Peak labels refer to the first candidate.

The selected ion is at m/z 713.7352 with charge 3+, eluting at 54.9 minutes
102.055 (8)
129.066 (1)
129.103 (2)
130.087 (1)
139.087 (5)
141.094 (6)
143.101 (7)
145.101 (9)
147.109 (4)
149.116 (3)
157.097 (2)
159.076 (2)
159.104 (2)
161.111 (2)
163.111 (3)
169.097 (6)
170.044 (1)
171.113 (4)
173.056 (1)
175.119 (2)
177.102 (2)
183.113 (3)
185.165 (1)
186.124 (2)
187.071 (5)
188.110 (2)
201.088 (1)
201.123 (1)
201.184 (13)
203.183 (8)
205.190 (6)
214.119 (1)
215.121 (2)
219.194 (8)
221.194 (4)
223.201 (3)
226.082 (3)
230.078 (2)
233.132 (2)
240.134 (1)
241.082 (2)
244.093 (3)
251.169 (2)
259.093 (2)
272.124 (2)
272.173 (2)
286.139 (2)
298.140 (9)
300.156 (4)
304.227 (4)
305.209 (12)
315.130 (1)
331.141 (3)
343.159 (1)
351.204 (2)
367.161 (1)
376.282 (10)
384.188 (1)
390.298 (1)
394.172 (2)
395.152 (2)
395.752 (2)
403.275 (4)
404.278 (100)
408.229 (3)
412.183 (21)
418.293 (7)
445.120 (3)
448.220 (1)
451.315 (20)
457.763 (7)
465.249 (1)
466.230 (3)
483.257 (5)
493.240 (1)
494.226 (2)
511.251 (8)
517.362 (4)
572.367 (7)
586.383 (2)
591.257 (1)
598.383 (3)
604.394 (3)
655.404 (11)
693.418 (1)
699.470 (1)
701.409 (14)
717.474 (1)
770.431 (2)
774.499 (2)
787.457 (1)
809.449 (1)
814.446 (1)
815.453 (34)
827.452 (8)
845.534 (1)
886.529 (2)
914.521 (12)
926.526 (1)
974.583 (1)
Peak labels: 451.315 (y(1) +K[iTRAQ8plex]); 598.383 (y(2) +F); 655.404 (y(3) +G); 770.431 (y(4) +D); 827.452 (y(5) +G); 926.526 (y(6) +V); 404.278 (b(1) +[iTRAQ8plex]-V); 572.367 (b(3) +PA); 701.409 (b(4) +E); 815.453 (b(5) +N); 914.521 (b(6) +V); 809.449 (y(5)-H2O); 376.282 (a(1)); 787.457 (a(5)); 886.529 (a(6)); 129.103 (VG-CO internal); 157.097 (VG internal); 159.076 (GE-CO internal); 169.097 (PA internal); 171.113 (LG internal); 173.056 (GD internal); 186.124 (NV-CO internal); 187.071 (GE internal); 201.088 (AE internal); 214.119 (NV internal); 226.082 (EN-H2O internal); 230.078 (GDG internal); 244.093 (EN internal); 272.124 (VGD internal); 286.139 (GEV internal); 298.140 (PAE internal); 300.156 (LGE internal); 315.130 (AEN internal); 343.159 (ENV internal); 412.183 (PAEN internal); 511.251 (PAENV internal); 102.055 (Imm-E); 305.209 (whole tag)
Possible sequences:
#1 [iTRAQ8plex]-VPAENVLGEVGDGFK[iTRAQ8plex]	99%
Monoisotopic mass: 2138.1833 Da
Precursor mass error: +0.2 ppm
Bonds covered: 11 of 14
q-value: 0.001
From protein: Very long-chain specific acyl-CoA dehydrogenase, mitochondrial (Acadvl, P45953)
Location: 317-331

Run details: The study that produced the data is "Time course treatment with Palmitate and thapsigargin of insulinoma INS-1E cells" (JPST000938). Source species: Rattus rattus. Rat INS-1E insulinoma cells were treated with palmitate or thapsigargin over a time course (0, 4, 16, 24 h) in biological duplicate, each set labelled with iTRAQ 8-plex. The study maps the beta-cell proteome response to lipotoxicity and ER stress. Conditions of this sample: material: INS-1E insulinoma cells; strain: INS-1E. The sample was digested using trypsin. Precursors were fragmented using HCD; instrument: LTQ Orbitrap Velos.